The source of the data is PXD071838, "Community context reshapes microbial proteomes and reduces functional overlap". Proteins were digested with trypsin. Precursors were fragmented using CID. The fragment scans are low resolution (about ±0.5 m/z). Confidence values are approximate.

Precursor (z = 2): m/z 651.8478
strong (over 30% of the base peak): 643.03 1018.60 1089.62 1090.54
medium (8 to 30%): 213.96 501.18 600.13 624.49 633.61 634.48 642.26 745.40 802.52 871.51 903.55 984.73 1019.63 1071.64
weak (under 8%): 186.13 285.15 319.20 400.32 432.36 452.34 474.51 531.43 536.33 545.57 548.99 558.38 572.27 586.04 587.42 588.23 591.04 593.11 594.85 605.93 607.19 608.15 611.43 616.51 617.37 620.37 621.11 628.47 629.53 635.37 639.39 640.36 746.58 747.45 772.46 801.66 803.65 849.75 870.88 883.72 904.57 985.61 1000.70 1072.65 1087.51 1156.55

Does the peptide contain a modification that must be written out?
No reportable modification.

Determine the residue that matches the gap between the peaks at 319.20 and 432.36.
The step is 113.16; leucine or isoleucine (L/I) has residue mass 113.08 and matches it.

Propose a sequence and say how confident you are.
NVADTGVDVIATK, probability 99%

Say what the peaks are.
a2 = 186.13, b2 = 213.96, b3 = 285.15, y3 = 319.20, b4 = 400.32, y4 = 432.36, y9^2+ = 452.34, b5 = 501.18, y5 = 531.43, b6 = 558.38, y12^2+ = 594.85, y6-H2O = 628.47, b7-H2O = 639.39, b7-NH3 = 640.36, precursor-H2O^2+ = 643.03, y7 = 745.40, y7 iso1 = 746.58, b8 = 772.46, y8 = 802.52, y8 iso1 = 803.65, b9 = 871.51, y9 = 903.55, y9 iso1 = 904.57, y10 = 1018.60, y10 iso1 = 1019.63, y11-H2O = 1071.64, y11 = 1089.62, y11 iso1 = 1090.54, b12 = 1156.55

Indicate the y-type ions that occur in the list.
y3, y4, y5, y7, y8, y9, y10, y11 and y12.

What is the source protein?
CxxC motif-containing protein (SAMN02745229_00327, A0A1M5QIM2, Butyrivibrio fibrisolvens), residues 104 to 116.

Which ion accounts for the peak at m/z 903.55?
That peak, m/z 903.55, is y9: the last 9 residues (TGVDVIATK), charge 1+.